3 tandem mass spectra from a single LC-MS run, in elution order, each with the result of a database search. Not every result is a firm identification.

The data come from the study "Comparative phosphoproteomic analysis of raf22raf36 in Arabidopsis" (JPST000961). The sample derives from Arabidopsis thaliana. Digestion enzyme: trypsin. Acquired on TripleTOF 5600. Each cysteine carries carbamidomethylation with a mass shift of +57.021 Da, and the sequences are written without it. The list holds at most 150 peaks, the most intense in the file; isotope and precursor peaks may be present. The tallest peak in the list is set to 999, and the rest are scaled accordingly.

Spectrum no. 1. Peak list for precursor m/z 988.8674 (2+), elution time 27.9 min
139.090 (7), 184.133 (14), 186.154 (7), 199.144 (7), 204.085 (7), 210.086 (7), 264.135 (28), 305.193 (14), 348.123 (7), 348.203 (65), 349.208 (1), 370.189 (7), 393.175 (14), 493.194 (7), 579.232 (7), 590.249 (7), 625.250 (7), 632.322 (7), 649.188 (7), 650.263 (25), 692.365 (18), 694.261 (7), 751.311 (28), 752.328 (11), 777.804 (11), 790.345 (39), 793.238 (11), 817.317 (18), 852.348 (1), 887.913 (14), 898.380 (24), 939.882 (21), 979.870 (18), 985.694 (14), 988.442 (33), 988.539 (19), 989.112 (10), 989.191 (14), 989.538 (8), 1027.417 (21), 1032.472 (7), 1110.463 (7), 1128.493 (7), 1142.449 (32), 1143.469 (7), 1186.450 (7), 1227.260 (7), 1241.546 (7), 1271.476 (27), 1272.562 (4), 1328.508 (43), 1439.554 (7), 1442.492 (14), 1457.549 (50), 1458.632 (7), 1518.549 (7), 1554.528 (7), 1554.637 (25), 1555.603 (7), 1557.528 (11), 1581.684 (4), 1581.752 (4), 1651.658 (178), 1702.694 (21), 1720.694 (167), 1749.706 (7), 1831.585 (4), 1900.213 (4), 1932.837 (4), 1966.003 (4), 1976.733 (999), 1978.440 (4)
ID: ASS[Phospho]PPEGEDEFTDDDGTK, 85% / AS[Phospho]SPPEGEDEFTDDDGTK, 15%
The fragments leave the site open.
Precursor error: -0.3 ppm
Fragment assignments for the first candidate:
* 650.263 = y6
* 751.311 = y7 +T
* 898.380 = y8 +F
* 1027.417 = y9 +E
* 1142.449 = y10 +D
* 1271.476 = y11 +E
* 1328.508 = y12 +G
* 1457.549 = y13 +E
* 777.804 = y14 2+ +P
* 1651.658 = y15 +P
* 1442.492 = b13
* 1557.528 = b14 +D
* 1439.554 = y13-H2O
* 817.317 = y15-H2O 2+
* 1720.694 = y16-H3PO4
* 852.348 = b9-H3PO4
* 939.882 = parent-H3PO4 2+
* 979.870 = parent-H2O 2+
* 1976.733 = parent
* 493.194 = internal-DEFT

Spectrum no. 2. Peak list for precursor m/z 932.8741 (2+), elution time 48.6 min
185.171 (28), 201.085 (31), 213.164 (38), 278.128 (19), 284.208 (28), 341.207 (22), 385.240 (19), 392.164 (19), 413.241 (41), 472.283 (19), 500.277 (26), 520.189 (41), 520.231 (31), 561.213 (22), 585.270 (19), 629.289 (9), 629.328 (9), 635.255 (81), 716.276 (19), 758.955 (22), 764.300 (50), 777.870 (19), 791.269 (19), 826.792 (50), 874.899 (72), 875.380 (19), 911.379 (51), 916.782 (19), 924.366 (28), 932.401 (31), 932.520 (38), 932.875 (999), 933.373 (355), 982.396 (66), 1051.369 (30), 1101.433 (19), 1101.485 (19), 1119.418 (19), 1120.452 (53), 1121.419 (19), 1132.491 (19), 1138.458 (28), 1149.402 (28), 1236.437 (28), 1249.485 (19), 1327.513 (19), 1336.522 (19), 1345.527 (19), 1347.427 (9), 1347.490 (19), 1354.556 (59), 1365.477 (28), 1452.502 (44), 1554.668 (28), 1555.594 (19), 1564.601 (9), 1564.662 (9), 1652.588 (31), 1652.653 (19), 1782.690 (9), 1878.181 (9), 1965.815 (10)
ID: VLAESESS[Phospho]AFEDQCGR, 85% / VLAESES[Phospho]SAFEDQCGR, 15%
The fragments leave the site open.
Precursor error: -0.5 ppm
Fragment assignments for the first candidate:
* 392.164 = y3 +CGR
* 520.231 = y4 +Q
* 635.255 = y5 +D
* 764.300 = y6 +E
* 911.379 = y7 +F
* 982.396 = y8 +A
* 1149.402 = y9 +S[Phospho]
* 1236.437 = y10 +S
* 1365.477 = y11 +E
* 1452.502 = y12 +S
* 791.269 = y13 2+ +E
* 1652.588 = y14 +A
* 826.792 = y14 2+
* 213.164 = b2 +VL
* 413.241 = b4 +AE
* 500.277 = b5 +S
* 1101.433 = b10
* 1345.527 = b12 +ED
* 1138.458 = y10-H3PO4
* 1347.490 = y11-H2O
* 1354.556 = y12-H3PO4
* 1327.513 = b12-H2O
* 924.366 = parent-NH3 2+
* 932.875 = parent 2+
* 201.085 = internal-AE
* 933.373 = parent 2+ iso1

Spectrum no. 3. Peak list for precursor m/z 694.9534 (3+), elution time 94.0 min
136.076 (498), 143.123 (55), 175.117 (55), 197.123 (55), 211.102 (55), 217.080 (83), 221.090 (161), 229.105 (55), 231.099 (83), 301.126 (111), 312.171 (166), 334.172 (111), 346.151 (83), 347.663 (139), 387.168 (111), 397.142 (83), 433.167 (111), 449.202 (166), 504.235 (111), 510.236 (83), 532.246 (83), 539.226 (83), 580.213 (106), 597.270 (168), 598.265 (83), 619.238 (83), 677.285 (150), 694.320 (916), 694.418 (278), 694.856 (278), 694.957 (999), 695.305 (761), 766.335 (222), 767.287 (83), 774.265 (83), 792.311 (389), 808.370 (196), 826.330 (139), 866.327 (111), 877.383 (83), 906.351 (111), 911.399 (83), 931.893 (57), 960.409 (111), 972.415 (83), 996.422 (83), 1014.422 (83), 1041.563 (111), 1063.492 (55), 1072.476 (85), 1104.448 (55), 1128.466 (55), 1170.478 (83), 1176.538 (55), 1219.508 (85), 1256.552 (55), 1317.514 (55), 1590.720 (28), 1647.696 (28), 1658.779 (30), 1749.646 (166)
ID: YGLDTSEFTYNPSES[Phospho]HR, 80% / YGLDTSEFTYNPS[Phospho]ESHR, 20%
The fragments leave the site open.
Fragment assignments for the first candidate:
* 175.117 = y1 +R
* 792.311 = y6
* 906.351 = y7 +N
* 1170.478 = y9 +TY
* 1317.514 = y10 +F
* 767.287 = y12 2+ +SE
* 1749.646 = y14 +DT
* 931.893 = y15 2+ +L
* 960.409 = y16 2+ +G
* 221.090 = b2 +YG
* 334.172 = b3 +L
* 449.202 = b4 +D
* 766.335 = b7 +TSE
* 1014.422 = b9 +FT
* 510.236 = y4-H3PO4
* 597.270 = y5-H3PO4
* 347.663 = y6-H3PO4 2+
* 808.370 = y7-H3PO4
* 1072.476 = y9-H3PO4
* 866.327 = y14-H2O 2+
* 911.399 = y16-H3PO4 2+
* 532.246 = b5-H2O
* 996.422 = b9-H2O
* 217.080 = internal-DT
* 136.076 = immonium Y